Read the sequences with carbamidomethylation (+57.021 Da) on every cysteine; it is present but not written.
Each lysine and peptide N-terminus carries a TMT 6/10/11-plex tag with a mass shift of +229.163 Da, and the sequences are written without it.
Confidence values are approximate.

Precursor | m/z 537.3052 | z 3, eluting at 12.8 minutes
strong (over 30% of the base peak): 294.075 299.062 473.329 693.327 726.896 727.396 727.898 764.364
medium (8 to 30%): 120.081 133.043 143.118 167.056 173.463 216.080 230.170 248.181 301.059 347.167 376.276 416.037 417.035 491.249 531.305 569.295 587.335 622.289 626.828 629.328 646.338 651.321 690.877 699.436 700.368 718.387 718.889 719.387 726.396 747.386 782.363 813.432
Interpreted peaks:
y1+ +K 376.276
y2+ +P 473.329
b4+ 646.338
b5+ +T 747.386
b8++ +FSR 569.295
y4-NH3+ 699.436
a5+ 719.387
parent-H2O+++ 531.305
immonium F 120.081
cleaved tag 230.170
Suggested sequence: SNQSTFSRPK - probable, 90%
Modified residues: only the fixed ones
Chemical formula: C64[13C]8H118N18[15N]2O21
Calculated monoisotopic mass: 1608.8989 Da
Intensity explained: 21%
Backbone bonds with an ion: 4 of 9
Source protein: Serine/threonine-protein kinase 31 (STK31, Q9BXU1)
Order taken from the database: S1-S4, F6-R8

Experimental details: In terms of species, the sample is from Homo sapiens. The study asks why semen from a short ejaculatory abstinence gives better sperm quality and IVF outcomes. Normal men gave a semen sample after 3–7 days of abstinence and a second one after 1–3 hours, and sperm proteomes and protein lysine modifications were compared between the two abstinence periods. Sample details: material: sperm from semen; clinical group: normal. The protease used was trypsin. MS2 spectra: HCD, acquired on Orbitrap Fusion.